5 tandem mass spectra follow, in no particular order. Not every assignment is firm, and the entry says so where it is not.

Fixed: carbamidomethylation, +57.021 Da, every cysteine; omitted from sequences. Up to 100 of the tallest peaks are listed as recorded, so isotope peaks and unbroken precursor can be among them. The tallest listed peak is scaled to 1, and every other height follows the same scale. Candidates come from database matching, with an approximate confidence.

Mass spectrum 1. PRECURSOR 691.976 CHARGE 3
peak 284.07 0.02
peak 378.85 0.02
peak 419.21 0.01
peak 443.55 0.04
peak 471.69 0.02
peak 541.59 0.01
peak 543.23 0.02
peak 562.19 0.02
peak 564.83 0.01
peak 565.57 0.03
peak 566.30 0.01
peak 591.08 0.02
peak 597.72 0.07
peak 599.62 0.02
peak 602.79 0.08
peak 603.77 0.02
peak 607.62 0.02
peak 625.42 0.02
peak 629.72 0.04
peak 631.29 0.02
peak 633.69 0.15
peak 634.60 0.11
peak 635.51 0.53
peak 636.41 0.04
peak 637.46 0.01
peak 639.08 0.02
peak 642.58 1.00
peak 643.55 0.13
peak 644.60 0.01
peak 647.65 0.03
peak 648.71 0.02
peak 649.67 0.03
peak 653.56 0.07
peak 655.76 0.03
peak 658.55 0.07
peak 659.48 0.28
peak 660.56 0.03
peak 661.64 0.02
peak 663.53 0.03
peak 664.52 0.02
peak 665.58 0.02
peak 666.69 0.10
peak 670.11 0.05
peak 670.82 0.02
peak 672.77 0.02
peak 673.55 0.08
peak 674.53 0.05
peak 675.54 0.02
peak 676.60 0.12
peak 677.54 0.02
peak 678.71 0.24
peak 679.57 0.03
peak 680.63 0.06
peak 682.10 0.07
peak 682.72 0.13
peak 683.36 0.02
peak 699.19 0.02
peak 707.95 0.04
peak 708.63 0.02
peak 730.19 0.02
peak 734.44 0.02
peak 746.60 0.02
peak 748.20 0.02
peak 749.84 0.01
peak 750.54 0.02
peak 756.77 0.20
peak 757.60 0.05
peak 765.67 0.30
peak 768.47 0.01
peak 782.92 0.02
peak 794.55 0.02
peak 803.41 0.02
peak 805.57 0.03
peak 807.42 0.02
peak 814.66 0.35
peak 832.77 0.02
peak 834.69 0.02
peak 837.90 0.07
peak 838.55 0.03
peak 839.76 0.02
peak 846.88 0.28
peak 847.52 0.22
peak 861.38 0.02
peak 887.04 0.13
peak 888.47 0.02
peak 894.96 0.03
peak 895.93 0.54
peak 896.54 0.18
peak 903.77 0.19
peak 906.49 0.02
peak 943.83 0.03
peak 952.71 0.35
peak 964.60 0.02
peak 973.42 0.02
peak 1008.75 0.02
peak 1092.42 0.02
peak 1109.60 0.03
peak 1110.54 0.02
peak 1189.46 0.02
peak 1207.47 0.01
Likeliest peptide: GLLYDS(+79.97)SEEDEERPARK
Confidence: 65%
Next best: GLLYDSS(+79.97)EEDEERPARK (confidence 30%)
Ions assigned, assuming the first:
673.55  y11²⁺
756.77  y12²⁺
814.66  y13²⁺
895.93  y14²⁺
952.71  y15²⁺
635.51  y15³⁺
284.07  b3
562.19  b5
707.95  y12-H3PO4²⁺
765.67  y13-H3PO4²⁺
846.88  y14-H3PO4²⁺
903.77  y15-H3PO4²⁺
602.79  y15-H3PO4³⁺
631.29  b6-H3PO4
659.48  parent-H3PO4³⁺

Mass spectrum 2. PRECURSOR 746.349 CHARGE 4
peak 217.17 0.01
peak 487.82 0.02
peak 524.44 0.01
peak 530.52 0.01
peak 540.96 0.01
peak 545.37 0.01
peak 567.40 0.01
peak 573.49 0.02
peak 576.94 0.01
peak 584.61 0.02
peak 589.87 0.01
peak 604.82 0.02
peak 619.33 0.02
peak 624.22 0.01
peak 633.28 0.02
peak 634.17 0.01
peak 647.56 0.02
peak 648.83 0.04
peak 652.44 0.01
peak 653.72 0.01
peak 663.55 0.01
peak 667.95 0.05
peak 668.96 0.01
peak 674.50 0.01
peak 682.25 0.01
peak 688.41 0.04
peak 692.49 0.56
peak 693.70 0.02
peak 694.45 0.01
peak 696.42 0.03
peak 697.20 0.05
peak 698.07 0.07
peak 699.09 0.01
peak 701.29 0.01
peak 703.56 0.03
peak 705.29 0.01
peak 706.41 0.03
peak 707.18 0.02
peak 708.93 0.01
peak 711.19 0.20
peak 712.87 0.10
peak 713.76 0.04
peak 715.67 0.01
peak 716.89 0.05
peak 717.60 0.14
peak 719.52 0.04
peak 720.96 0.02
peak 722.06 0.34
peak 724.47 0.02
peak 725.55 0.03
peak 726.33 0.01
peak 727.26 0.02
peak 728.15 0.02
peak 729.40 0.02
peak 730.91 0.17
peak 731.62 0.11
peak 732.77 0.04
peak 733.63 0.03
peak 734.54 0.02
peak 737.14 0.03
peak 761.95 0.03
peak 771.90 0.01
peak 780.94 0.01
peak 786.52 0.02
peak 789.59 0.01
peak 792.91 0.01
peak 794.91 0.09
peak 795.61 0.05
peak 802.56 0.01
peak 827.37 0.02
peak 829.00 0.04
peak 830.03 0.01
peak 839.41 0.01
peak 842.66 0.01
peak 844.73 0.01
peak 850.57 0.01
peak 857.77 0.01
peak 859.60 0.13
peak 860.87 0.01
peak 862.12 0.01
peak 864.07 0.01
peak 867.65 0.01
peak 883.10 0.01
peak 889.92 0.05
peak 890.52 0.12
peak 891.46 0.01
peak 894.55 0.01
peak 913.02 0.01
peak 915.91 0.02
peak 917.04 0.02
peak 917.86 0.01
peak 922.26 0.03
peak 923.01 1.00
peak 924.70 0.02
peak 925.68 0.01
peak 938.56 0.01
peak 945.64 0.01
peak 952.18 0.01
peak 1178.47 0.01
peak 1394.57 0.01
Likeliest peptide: SEPVKEEGS(+79.97)ELEQPFAQATSSVGPDRK
Confidence: 60%
Next best: S(+79.97)EPVKEEGSELEQPFAQATSSVGPDRK (confidence 30%)
Ions assigned, assuming the first:
730.91  y14²⁺
487.82  y14³⁺
794.91  y15²⁺
859.60  y16²⁺
890.52  y24³⁺
923.01  y25³⁺
633.28  b11²⁺
698.07  b12²⁺
584.61  b11-H3PO4²⁺
648.83  b12-H3PO4²⁺
712.87  b13-H3PO4²⁺
722.06  parent-H3PO4⁴⁺

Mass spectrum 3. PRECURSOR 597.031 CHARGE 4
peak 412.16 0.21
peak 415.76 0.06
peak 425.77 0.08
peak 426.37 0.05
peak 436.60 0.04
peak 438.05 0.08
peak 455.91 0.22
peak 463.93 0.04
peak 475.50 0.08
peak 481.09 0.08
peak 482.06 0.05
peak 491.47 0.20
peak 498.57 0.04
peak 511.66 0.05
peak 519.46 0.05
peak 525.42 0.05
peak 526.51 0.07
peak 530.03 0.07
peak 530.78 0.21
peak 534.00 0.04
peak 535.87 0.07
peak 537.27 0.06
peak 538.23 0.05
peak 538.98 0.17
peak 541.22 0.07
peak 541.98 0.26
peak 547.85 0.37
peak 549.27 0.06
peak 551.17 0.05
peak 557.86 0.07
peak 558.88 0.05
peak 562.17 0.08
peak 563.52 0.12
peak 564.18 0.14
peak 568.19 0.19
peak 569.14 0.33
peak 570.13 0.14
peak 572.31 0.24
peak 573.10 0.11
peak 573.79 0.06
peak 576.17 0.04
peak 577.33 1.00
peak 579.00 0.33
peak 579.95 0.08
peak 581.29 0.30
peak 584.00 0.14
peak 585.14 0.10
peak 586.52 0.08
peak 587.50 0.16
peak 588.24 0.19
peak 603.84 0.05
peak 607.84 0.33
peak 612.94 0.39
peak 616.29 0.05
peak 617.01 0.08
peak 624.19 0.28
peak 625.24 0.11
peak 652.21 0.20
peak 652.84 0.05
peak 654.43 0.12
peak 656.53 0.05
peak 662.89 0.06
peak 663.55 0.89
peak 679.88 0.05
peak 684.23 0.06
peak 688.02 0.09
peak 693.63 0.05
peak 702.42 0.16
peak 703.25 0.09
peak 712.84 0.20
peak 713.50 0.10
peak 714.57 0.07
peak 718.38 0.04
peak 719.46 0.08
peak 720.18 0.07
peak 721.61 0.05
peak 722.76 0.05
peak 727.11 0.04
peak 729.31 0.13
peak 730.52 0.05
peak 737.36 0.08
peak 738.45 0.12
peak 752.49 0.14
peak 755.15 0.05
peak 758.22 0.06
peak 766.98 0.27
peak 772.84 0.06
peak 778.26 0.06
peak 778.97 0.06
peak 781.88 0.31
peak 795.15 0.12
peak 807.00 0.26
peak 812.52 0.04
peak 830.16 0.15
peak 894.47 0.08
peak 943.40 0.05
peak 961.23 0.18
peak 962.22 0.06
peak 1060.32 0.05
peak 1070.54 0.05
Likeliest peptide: QVDTEEAGMVTAATASNVKAS(+79.97)PK
Confidence: 98%
Next best: none in contention
Ions assigned:
455.91  y8²⁺
491.47  y9²⁺
541.98  y10²⁺
577.33  y11²⁺
612.94  y12²⁺
663.55  y13²⁺
712.84  y14²⁺
807.00  y16²⁺
562.17  y17³⁺
702.42  b6
961.23  b9
1060.32  b10
581.29  b11²⁺
652.21  b13²⁺
738.45  b15²⁺
781.88  b16²⁺
607.84  b12-H2O²⁺
830.16  b8 or b17-H2O²⁺
703.25  b6+i
962.22  b9+i

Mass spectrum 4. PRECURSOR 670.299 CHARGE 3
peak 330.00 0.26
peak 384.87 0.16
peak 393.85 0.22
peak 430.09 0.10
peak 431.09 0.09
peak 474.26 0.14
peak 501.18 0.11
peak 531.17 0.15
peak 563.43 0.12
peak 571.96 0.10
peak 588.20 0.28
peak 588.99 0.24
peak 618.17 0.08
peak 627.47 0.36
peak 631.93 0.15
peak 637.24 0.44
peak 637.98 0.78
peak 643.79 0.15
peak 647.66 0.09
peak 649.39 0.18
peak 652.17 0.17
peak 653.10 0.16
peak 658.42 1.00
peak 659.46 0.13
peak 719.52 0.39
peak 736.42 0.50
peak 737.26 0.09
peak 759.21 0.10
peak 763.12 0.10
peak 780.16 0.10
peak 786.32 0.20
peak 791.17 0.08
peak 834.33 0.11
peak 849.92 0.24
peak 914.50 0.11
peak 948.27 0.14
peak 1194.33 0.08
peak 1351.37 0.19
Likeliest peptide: S(+79.97)LGYAYVNFQQPADAER
Confidence: 98%
Next best: none in contention
Ions assigned:
658.42  y6
786.32  y7
393.85  y7²⁺
914.50  y8
531.17  y9²⁺
588.20  y10²⁺
719.52  y12²⁺
501.18  b4
834.33  b7
948.27  b8
1351.37  b11
474.26  b5-H3PO4
736.42  b7-H3PO4
563.43  b10-H3PO4²⁺
627.47  b11-H3PO4²⁺
659.46  y6+i
737.26  b7-H3PO4+i

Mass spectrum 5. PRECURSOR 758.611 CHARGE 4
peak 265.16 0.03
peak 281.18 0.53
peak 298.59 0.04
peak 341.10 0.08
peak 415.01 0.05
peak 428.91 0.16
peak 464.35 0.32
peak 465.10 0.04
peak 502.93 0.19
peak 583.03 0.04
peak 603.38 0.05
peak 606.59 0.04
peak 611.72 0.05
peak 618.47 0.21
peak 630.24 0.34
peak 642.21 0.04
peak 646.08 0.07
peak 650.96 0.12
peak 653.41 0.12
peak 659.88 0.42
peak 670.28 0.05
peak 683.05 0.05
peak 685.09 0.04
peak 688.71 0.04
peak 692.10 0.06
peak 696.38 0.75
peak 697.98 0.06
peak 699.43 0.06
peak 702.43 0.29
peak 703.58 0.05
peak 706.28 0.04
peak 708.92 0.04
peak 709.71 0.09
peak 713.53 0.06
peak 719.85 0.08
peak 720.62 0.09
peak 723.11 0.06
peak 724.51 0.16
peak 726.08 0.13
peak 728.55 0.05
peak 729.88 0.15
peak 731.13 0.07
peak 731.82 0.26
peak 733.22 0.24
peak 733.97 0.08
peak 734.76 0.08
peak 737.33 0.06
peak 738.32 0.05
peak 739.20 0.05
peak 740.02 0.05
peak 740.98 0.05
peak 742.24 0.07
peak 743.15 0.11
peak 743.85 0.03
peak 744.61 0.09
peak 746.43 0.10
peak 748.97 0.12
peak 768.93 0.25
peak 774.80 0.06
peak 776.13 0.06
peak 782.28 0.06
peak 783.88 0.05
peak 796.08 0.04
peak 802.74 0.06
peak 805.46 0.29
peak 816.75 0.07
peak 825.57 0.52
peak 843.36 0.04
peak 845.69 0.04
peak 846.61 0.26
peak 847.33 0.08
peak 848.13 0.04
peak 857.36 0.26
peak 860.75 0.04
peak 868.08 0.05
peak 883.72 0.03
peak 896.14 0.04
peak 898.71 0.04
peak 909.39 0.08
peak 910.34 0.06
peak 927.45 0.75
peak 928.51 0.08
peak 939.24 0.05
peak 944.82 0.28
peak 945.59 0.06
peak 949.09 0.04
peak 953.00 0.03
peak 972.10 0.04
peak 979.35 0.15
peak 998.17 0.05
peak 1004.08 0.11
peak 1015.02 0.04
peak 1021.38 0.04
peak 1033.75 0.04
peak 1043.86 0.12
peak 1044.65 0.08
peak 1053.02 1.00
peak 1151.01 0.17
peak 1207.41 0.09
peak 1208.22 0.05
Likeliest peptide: RRGS(+79.97)GS(+79.97)VDETLFALPAASEPVIPSSAEK
Confidence: 55%
Next best: RRGSGS(+79.97)VDET(+79.97)LFALPAASEPVIPSSAEK (confidence 20%); RRGS(+79.97)GSVDET(+79.97)LFALPAASEPVIPSSAEK (confidence 20%)
Ions assigned, assuming the first:
618.47  y6
927.45  y9
464.35  y9²⁺
692.10  y14²⁺
768.93  b13²⁺
825.57  b14²⁺
1151.01  b21²⁺
713.53  y7-H2O
719.85  b13-H3PO4²⁺
860.75  b16-H3PO4²⁺
1004.08  b19-H3PO4²⁺
1207.41  b23-H3PO4²⁺
702.43  b20-H3PO4³⁺ or b19³⁺
805.46  b23-H3PO4³⁺ or b22³⁺
928.51  y9+i

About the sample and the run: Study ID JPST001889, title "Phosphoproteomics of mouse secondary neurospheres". The sample analysed here came from Mus musculus. The study asks whether chitinase-like protein 3 (CHIL3), secreted by endothelial colony-forming cells, acts as a niche factor for neural stem cells. Mouse secondary neurospheres were cultured with recombinant CHIL3 or with control medium plus FGF-2 and EGF for 3 or 7 days, and their phosphoproteomes were compared by label-free nanoLC-MS/MS. Proteolytic enzyme: trypsin. The peptides were measured on LTQ Orbitrap. Low-resolution MS/MS; allow 0.5 m/z on fragment masses.